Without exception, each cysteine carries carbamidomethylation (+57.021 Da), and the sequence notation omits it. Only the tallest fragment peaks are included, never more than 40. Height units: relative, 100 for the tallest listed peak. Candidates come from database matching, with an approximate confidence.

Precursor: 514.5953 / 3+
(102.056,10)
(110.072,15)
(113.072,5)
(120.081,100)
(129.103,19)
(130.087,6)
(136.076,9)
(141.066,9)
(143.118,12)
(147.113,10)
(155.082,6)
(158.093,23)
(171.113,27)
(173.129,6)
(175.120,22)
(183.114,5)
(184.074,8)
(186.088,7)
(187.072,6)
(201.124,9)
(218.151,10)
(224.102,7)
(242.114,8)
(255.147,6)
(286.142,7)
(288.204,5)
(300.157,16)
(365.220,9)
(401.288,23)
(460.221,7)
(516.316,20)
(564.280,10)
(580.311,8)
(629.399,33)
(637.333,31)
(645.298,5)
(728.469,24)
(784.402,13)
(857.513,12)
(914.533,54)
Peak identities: {"y1": 147.113, "y2": 218.151, "y3": 365.220, "y3++": 183.114, "y6": 580.311, "y7": 637.333, "y8": 784.402, "b2": 186.088, "b7": 645.298, "y1-H2O": 129.103, "y1-NH3": 130.087, "y2-NH3": 201.124, "a2": 158.093, "a3": 255.147, "int PGS-H2O": 224.102, "int PGS": 242.114, "int PGSFA": 460.221, "Imm-F": 120.081}
First choice: NAPGSFALFGGSAFAK
Probability: 0.99
Monoisotopic mass: 1540.7674 Da | Intensity explained: 45% | Bonds covered: 8 of 15 | Organism: Neurospora crassa | Order not shown by the fragments: N1-A2, P3-A7, G11-A13

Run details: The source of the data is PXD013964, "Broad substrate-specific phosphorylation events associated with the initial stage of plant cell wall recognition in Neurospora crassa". Sample species: Neurospora crassa. Experimental condition: strain: FGSC 2489; genotype: wild type; medium: Vogel's salts, pre-grown on 2% sucrose; treatment: D-xylose; dose: 2 mM; time: 2 minute. Peptides were produced with trypsin as the protease. The instrument used was Q Exactive.